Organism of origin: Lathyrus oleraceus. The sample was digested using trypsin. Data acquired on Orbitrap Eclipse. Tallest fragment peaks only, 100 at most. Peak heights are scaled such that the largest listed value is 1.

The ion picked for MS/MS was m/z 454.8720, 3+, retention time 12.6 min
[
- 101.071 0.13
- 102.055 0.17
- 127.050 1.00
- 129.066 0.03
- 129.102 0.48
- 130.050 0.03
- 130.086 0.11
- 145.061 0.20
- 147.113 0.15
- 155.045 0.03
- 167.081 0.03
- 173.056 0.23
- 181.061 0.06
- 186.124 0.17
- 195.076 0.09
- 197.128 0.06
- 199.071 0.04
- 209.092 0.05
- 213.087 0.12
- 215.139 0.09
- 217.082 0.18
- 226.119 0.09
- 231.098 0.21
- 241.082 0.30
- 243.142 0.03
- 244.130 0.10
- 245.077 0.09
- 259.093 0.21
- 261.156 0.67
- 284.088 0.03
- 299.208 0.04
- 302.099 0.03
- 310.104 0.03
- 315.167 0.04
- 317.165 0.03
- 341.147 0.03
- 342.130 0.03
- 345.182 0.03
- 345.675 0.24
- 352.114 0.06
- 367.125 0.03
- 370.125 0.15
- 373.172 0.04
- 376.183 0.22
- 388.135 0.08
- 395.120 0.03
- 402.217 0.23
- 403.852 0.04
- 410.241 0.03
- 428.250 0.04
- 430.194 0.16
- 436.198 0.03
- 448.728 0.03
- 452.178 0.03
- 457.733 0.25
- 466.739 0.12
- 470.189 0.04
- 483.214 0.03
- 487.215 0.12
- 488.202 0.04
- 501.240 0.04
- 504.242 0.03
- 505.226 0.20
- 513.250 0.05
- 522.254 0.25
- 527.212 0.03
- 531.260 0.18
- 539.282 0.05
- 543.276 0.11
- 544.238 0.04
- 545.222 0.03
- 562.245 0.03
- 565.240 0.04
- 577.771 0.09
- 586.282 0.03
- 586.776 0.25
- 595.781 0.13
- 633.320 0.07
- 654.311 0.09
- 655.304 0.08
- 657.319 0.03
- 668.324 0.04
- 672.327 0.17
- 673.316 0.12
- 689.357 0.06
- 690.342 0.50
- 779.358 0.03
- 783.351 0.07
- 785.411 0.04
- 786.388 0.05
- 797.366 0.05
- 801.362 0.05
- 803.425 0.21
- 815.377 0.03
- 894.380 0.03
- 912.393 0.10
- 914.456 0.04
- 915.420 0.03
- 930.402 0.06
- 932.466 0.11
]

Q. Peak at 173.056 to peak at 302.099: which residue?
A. Gap 129.043: glutamate (E), residue mass 129.043.

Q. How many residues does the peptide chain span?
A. It has 12 residues.

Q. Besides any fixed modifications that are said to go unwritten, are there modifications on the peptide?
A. Yes. Modification(s): deamidation on N10.

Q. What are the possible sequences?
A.
1. GDEEELGKEN(deam)NK | secure, 98%

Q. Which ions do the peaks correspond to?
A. 261.156 -> y(2), 690.342 -> y(6), 129.102 -> y(1)-H2O, 241.082 -> int. EE-H2O, 522.254 -> y(9)-H2O(2+), 457.733 -> y(8)-H2O(2+), 586.776 -> y(10)-H2O(2+), 345.675 -> y(6)(2+), 402.217 -> y(7)(2+), 173.056 -> b(2), 376.183 -> y(3), 259.093 -> int. EE, 803.425 -> y(7), 231.098 -> int. EE-CO, 145.061 -> a(2), 505.226 -> y(4), 531.260 -> y(9)(2+), 217.082 -> int. DE-CO, 186.124 -> int. GK, 672.327 -> y(6)-H2O, 102.055 -> E immonium, 430.194 -> int. GKEN(deam), 147.113 -> y(1), 370.125 -> int. EEE-H2O, 595.781 -> y(10)(2+), 487.215 -> y(4)-H2O, 466.739 -> y(8)(2+), 673.316 -> y(6)-NH3, 130.086 -> y(1)-NH3, 932.466 -> y(8), 244.130 -> y(2)-NH3, 245.077 -> int. DE, 388.135 -> int. EEE, 633.320 -> y(5), 428.250 -> int. ELGK, 785.411 -> y(7)-H2O, 914.456 -> y(8)-H2O, 299.208 -> int. LGK, 315.167 -> int. GKE, 373.172 -> int. KEN(deam), 488.202 -> y(4)-NH3, 317.165 -> y(5)(2+), 284.088 -> b(3)-H2O, 155.045 -> b(2)-H2O, 302.099 -> b(3)